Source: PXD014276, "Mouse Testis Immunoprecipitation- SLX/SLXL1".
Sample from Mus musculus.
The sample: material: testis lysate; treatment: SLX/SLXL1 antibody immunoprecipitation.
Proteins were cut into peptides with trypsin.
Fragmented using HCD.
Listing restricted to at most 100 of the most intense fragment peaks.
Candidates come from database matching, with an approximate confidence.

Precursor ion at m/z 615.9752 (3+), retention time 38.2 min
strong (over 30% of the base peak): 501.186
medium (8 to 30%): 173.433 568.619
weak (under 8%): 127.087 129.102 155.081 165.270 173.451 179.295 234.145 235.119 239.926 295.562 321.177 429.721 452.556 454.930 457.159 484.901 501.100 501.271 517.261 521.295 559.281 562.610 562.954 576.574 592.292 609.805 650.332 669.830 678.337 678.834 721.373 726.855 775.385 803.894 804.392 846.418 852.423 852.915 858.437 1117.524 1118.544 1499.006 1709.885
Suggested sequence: AAPGPPHTSTAHAESLSSK, probability 0.99
Molecular formula: C78H124N24O28; Calculated monoisotopic mass: 1844.9017 Da; Precursor mass error: +1.1 ppm; Explained intensity: 31%; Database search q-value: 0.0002
Peak labels: 234.145 is y2 | 321.177 is y3 | 521.295 is y5 | 650.332 is y6 | 721.373 is y7 | 858.437 is y8 | 429.721 is y8^2 | 559.281 is y11^2 | 609.805 is y12^2 | 678.337 is y13^2 | 726.855 is y14^2 | 775.385 is y15^2 | 803.894 is y16^2 | 852.423 is y17^2 | 568.619 is y17^3 | 129.102 is y1-18 | 669.830 is y13-17^2 | 678.834 is y13^2 13C | 804.392 is y16^2 13C